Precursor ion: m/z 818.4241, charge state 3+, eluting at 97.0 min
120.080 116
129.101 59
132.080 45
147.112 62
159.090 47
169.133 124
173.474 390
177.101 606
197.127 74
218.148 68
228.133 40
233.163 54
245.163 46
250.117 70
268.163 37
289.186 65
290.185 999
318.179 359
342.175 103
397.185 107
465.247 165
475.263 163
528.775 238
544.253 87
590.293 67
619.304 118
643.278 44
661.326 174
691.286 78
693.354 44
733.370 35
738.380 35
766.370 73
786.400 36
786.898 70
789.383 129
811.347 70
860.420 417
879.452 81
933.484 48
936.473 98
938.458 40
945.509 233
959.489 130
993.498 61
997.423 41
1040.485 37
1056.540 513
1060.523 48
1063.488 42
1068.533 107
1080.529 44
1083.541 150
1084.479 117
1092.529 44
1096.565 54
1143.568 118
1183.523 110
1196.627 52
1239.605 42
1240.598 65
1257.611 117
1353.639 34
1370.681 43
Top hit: (+57.02)-FLFLDKDFINSPVAQADWAAK
How sure: moderate, 70%
Alternatives: none close
Fragment ions:
120.080 imm F
129.101 y1-H2O+
147.112 y1+
159.090 imm W
169.133 PV-CO internal
177.101 a1+
197.127 PV internal
218.148 y2+
228.133 IN internal
268.163 PVA internal
289.186 y3+
290.185 a2+
318.179 b2+
465.247 b3+
475.263 y4+
528.775 y10++
590.293 y5+
661.326 y6+
693.354 b5+
789.383 y7+
860.420 y8+
936.473 b7+
938.458 y17++
959.489 y9+
1056.540 y10+
1068.533 y19++
1083.541 b8+
1143.568 y11+
1196.627 b9+
1239.605 y12-H2O+
1240.598 y12-NH3+
1257.611 y12+

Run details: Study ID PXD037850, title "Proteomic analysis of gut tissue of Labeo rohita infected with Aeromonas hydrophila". Material from Labeo rohita was analysed. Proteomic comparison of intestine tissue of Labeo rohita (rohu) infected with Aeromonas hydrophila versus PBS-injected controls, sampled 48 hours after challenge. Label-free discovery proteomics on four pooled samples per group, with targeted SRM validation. Sample conditions: material: intestine tissue; treatment: vehicle (PBS injection); time: 48 hours post infection. Enzymatic digestion was performed using trypsin. The measurements used Orbitrap Fusion as the mass spectrometer and HCD for fragmentation.